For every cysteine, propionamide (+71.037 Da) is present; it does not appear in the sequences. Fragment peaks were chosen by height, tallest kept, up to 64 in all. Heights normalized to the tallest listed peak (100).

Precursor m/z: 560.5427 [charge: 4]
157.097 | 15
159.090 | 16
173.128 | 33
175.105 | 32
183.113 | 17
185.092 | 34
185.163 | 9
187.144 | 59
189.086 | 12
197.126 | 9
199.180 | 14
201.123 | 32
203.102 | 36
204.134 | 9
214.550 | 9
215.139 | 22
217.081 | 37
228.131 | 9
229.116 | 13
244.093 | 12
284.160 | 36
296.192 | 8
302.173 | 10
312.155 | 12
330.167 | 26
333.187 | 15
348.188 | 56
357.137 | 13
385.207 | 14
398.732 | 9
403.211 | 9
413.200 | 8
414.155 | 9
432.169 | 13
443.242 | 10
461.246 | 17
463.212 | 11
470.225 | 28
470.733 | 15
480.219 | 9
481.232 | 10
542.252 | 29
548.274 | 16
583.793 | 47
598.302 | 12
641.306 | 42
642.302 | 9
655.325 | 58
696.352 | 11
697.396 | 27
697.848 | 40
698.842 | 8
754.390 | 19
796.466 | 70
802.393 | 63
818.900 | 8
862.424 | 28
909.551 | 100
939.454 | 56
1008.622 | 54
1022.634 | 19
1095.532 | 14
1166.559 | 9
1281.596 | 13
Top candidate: TTVTLSELLDAGVHFGHQASR [0.99]
Molecular formula: C97H155N29O32
Explained intensity: 63%
Cleavages seen: 16 of 20
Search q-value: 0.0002
Observed mass: 2238.142 Da
Matched peaks: 157.097 [GV internal] | 173.128 [TV-CO internal] | 175.105 [a(2)] | 183.113 [TV-H2O internal] | 185.092 [b(2)-H2O] | 187.144 [TL-CO internal] | 189.086 [SE-CO internal] | 197.126 [TL-H2O internal] | 201.123 [TV internal] | 203.102 [b(2)] | 215.139 [TL internal] | 217.081 [SE internal] | 228.131 [AGV internal] | 229.116 [LD internal] | 244.093 [DAG internal] | 284.160 [b(3)-H2O] | 302.173 [b(3)] | 312.155 [LSE-H2O internal] | 330.167 [LSE internal] | 333.187 [y(3)] | 385.207 [b(4)-H2O] | 403.211 [b(4)] | 461.246 [y(4)] | 470.225 [y(8)^2] | 548.274 [y(10)^2] | 583.793 [y(11)^2] | 598.302 [y(5)] | 641.306 [y(12)^2] | 655.325 [y(6)] | 697.848 [y(13)^2] | 754.390 [y(14)^2] | 802.393 [y(7)] | 818.900 [y(15)^2] | 862.424 [y(16)^2] | 939.454 [y(8)] | 1095.532 [y(10)] | 1281.596 [y(12)]

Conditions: Conditions of this sample: method: Q Exactive HF. Proteins were cut into peptides with trypsin. MS/MS fragmentation: HCD.